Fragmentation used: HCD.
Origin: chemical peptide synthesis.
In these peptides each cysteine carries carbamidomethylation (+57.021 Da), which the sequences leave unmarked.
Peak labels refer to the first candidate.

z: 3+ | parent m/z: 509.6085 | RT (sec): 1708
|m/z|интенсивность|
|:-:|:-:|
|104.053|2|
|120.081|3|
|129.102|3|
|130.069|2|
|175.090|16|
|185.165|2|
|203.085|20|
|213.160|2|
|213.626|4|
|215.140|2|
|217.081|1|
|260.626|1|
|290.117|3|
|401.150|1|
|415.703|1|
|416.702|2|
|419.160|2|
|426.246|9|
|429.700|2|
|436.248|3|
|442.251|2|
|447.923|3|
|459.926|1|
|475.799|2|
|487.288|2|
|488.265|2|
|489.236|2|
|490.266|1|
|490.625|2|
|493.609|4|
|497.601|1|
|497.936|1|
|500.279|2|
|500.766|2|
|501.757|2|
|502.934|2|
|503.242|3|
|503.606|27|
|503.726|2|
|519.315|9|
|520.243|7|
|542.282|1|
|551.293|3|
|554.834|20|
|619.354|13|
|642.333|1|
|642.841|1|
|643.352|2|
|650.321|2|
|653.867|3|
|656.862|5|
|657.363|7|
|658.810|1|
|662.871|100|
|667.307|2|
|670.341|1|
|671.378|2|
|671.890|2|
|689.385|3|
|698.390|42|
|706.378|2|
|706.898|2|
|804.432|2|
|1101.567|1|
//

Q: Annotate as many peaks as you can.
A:
662.871: y13^2+
698.390: y14^2+
503.606: precursor-H2O^3+
554.834: y11^2+
203.085: b2
175.090: a2
619.354: y12^2+
519.315: y10^2+
426.246: y4
213.626: y4^2+
551.293: b11^2+
653.867: y13-H2O^2+
689.385: y14-H2O^2+
290.117: b3
501.757: b10^2+
442.251: y13^3+
104.053: M immonium
416.702: b8^2+
475.799: y9^2+
419.160: b4
401.150: b4-H2O
217.081: internal SE
542.282: b11-H2O^2+
1101.567: b11

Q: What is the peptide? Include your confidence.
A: MASEASVRLGVPPGR
Assignment confidence: 0.99